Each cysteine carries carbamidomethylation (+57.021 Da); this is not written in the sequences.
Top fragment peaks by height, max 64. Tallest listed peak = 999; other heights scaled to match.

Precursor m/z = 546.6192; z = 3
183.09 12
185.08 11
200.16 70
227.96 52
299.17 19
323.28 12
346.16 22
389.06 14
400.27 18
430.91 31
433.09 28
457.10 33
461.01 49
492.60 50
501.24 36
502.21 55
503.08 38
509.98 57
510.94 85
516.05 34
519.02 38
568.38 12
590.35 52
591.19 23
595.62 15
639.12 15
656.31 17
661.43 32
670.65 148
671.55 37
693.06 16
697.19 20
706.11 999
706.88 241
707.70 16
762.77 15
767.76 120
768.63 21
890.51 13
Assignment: NIACGPGHGISIGSLGK, 99%
Mods: only the fixed ones | Molecular formula: C69H116N22O22S | Theoretical neutral mass: 1636.8355 Da | Precursor mass error: +0.1 ppm | Backbone bonds with an ion: 5 of 16 | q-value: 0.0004
Annotated peaks:
227.96 b(2)
461.01 y(5)
516.05 b(5)
590.35 y(13)^2
670.65 y(14)^2
706.11 y(15)^2

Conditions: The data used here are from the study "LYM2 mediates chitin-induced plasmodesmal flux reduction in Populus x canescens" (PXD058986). Sample from Populus tremula x Populus alba. Experimental condition: strain: INRA 717-1B4; material: leaf; extract: chitin bead affinity pull-down, SDS-PAGE gel slice in-gel tryptic digest. Digestion: trypsin. Spectrometer: LTQ Orbitrap Velos. Fragment masses are of low resolution, good to about 0.5 m/z.